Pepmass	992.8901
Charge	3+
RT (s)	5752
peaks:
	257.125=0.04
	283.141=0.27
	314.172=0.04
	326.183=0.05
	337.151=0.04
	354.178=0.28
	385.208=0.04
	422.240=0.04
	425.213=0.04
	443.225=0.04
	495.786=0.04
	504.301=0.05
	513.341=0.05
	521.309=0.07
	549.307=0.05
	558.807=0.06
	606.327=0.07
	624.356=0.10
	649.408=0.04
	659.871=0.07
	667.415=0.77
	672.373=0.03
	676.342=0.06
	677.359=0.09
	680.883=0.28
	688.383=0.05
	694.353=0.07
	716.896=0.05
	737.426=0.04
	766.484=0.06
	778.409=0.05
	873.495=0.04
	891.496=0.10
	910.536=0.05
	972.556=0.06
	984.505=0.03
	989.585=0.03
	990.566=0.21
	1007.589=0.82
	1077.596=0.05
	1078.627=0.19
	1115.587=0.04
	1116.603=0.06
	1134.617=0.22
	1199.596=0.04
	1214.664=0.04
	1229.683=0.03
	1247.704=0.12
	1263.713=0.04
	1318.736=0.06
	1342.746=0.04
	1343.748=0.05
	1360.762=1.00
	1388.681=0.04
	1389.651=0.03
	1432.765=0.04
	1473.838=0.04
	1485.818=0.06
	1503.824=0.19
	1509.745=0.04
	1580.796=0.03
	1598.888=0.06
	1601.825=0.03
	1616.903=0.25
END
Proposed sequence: GPPPSGIATLVSGIAGGAIPGQAPGSVPGPGLVK
How sure: 95%
Close rivals: none close
Mods: none
Calculated monoisotopic mass: 2975.6444 Da
Bonds covered: 18 of 33
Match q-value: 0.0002
Taxon: Homo sapiens
Fragment ions: 513.341 (y5), 667.415 (y7), 766.484 (y8), 910.536 (y10), 1007.589 (y11), 504.301 (y11^2+), 1078.627 (y12), 1263.713 (y14), 1360.762 (y15), 680.883 (y15^2+), 1473.838 (y16), 737.426 (y16^2+), 606.327 (b7), 677.359 (b8), 778.409 (b9), 891.496 (b10), 990.566 (b11), 1077.596 (b12), 1134.617 (b13), 1247.704 (b14), 1318.736 (b15), 1503.824 (b18), 1616.903 (b19), 989.585 (y11-18), 495.786 (y11-17^2+), 1342.746 (y15-18), 672.373 (y15-17^2+), 972.556 (b11-18), 1116.603 (b13-18), 1229.683 (b14-18), 1485.818 (b18-18), 1598.888 (b19-18), 257.125 (int GQA), 283.141 (int PGQ), 354.178 (int PGQA), 422.240 (int PGPGL), 521.309 (int PGPGLV), 549.307 (int PPPSGI), 1343.748 (y15-18 isotope)

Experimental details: The sample analysed here came from Homo sapiens. Whole cell lysates pulled down with anti-Flag affinity gel; eluates run on SDS-PAGE, Coomassie-stained, all bands excised and in-gel digested; LC-MS/MS on Q Exactive HF; proteins searched against human UniProt at 1% FDR. Sample details: material: cells; extract: anti-Flag immunoprecipitation. Digestion was done with trypsin. Instrument: Q Exactive HF; fragmentation: HCD.